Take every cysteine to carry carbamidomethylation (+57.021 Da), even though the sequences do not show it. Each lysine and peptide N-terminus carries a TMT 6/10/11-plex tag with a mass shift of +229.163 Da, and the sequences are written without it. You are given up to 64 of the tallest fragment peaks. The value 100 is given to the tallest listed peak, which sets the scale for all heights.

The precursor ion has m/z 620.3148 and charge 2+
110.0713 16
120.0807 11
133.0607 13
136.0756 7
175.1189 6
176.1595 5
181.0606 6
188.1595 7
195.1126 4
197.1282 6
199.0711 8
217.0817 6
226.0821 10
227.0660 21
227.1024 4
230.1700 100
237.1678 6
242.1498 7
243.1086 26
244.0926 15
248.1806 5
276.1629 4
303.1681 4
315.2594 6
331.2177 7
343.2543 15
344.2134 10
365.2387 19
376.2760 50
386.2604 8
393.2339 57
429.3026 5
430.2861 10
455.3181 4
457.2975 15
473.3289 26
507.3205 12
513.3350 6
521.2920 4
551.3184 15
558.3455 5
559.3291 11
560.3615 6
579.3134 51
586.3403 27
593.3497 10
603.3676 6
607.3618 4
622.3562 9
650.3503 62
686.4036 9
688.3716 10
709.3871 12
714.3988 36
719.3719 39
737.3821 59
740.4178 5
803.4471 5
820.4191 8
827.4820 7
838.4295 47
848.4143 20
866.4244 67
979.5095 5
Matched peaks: y1 +N 133.0607; b1 +Y 393.2339; b2 +W 579.3134; b3 +A 650.3503; b4 +S 737.3821; b5 +E 866.4244; b6 +L 979.5095; y2-H2O 243.1086; y2-NH3 244.0926; b4-H2O 719.3719; b5-H2O 848.4143; a1 365.2387; a2 551.3184; a3 622.3562; a4 709.3871; a5 838.4295; internal SE-H2O 199.0711; internal SE 217.0817; internal LQ 242.1498; immonium Y 136.0756; cleaved tag 230.1700
Proposed sequence: YWASELQN 99%
Modifications: only the fixed ones
Formula: C54[13C]4H83N12[15N]O17
Intensity explained: 59%
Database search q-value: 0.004
Source protein: Long-chain specific acyl-CoA dehydrogenase, mitochondrial (ACADL, P79274)
Residues whose order the peaks leave open: none

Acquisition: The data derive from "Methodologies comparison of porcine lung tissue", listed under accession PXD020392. Taxon: Sus scrofa domesticus. Recorded for this sample: material: lung tissue; tmt mix: control and hydrogen sulfide inhalation lung samples; fraction: fraction 4. Enzyme used for proteolysis: trypsin. The instrument in this experiment was Orbitrap Fusion Lumos; ions were fragmented by HCD.